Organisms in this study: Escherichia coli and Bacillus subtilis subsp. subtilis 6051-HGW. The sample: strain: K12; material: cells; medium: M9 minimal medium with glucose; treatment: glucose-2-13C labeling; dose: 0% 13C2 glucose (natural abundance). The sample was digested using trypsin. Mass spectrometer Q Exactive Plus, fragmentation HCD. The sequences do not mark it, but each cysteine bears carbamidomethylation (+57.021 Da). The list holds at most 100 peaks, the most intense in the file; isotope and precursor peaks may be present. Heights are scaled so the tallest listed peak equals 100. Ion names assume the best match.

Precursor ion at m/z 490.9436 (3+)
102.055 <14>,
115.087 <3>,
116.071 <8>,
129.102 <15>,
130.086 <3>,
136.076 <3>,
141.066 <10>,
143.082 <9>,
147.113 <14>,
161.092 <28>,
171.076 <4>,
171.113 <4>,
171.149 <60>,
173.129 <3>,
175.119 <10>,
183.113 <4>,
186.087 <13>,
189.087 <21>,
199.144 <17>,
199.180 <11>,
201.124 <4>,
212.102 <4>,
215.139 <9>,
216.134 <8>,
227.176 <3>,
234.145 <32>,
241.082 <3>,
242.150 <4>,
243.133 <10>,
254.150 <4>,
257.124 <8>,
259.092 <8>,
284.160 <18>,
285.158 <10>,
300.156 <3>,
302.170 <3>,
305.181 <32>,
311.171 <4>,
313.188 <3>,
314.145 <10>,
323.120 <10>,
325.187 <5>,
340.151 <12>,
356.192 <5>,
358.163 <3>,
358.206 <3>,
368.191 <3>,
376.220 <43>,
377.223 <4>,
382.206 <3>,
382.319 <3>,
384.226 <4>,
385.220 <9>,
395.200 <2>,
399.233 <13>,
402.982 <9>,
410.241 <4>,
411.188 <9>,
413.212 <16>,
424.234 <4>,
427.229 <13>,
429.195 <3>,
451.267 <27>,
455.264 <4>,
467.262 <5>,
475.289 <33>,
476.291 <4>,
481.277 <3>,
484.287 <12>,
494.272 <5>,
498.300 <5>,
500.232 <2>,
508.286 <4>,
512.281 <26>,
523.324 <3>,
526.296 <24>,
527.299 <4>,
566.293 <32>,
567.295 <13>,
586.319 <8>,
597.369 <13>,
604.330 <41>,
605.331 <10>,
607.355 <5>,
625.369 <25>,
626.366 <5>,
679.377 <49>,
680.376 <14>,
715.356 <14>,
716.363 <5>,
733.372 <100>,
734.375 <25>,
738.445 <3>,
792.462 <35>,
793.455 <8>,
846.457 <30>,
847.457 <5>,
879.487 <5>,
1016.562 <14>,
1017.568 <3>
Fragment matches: 147.113 y1 +K, 234.145 y2 +S, 305.181 y3 +A, 376.220 y4 +A, 475.289 y5 +V, 604.330 y6 +E, 733.372 y7 +E, 846.457 y8 +I, 1016.562 y10 +GL, 199.144 b2 +VV, 313.188 b4 +GG, 384.226 b5 +A, 455.264 b6 +A, 512.281 b7 +G, 625.369 b8 +L, 738.445 b9 +I, 129.102 y1-H2O, 130.086 y1-NH3, 216.134 y2-H2O, 358.206 y4-H2O, 586.319 y6-H2O, 715.356 y7-H2O, 494.272 b7-H2O, 607.355 b8-H2O, 171.149 a2, 484.287 a7, 597.369 a8, 115.087 internal AA-CO, 143.082 internal AA, 171.113 internal GL, 186.087 internal GGA, 199.180 internal LI-CO, 215.139 internal IE-CO, 227.176 internal LI, 241.082 internal EE-H2O, 242.150 internal AGL, 243.133 internal IE, 257.124 internal GGAA, 259.092 internal EE, 285.158 internal VGGA, 300.156 internal EVA, 340.151 internal EEV-H2O, 358.163 internal EEV, 429.195 internal EEVA, 102.055 immonium E, 377.223 y4 M+1, 476.291 y5 M+1, 605.331 y6 M+1, 626.366 b8 M+1, 716.363 y7-H2O M+1, 734.375 y7 M+1, 847.457 y8 M+1, 1017.568 y10 M+1
Ranked matches:
* VVGGAAGLIEEVAASK: 99%
Modifications: none
Formula: C64H111N17O22
Monoisotopic mass: 1469.8090 Da
Error: +0.0 ppm
Protein: Iron uptake system component EfeO (efeO, Q8XAS6)
Protein positions: 260-275
Observed mass: 1469.809 Da